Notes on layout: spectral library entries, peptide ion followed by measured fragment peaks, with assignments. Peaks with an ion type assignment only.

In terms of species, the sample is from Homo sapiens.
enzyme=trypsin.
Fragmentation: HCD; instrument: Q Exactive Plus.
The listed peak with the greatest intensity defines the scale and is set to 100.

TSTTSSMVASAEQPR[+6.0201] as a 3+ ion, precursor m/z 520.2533
161.0920	25	a2
171.0768	9	b2-H2O
181.1398	11	y1
189.0874	21	b2
261.1654	23	y2-NH3
272.1251	9	b3-H2O
278.1925	33	y2
406.2518	20	y3
535.2943	48	y4
606.3315	54	y5
678.2783	10	b7-H2O
693.3633	100	y6
746.3893	13	y7-H2O
764.3998	96	y7
863.4689	13	y8
Posterior probability: 99%